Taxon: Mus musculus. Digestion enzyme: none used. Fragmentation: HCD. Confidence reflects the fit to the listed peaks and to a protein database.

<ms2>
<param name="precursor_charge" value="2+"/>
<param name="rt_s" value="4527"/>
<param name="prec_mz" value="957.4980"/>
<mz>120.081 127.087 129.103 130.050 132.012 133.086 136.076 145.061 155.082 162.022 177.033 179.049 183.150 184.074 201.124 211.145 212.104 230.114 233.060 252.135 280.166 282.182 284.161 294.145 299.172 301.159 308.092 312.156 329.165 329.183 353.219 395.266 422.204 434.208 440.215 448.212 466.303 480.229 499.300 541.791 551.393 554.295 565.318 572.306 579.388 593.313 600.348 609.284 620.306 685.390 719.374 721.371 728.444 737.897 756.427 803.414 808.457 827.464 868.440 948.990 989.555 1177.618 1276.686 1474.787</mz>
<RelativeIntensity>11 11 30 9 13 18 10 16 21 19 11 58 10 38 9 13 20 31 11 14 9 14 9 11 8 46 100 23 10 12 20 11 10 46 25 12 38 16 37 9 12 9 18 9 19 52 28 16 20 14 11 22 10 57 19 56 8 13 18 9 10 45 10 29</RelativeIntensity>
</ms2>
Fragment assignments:
120.081	immonium F
284.161	a3
294.145	b3-H2O
312.156	b3
329.183	VTQ internal
422.204	b4-H2O
440.215	b4
499.300	y5
600.348	y6
620.306	b6-H2O
719.374	b7-H2O
728.444	y7
737.897	y14++
948.990	prec-NH3++
989.555	y9
1177.618	y11
1276.686	y12
1474.787	y14
Possible identities:
* [Gln->pyro-Glu]-QVTQPTVGMNFKTPRGAV (confidence 0.90)
Modified residues: cyclisation to pyroglutamate on the N-terminus
Matched intensity: 27%
Backbone bonds with an ion: 8 of 17
Species: Mus musculus
Order not fixed by the main ion series: Q1-T3, P5-T6, G8-M9, N10-F11, P14-V18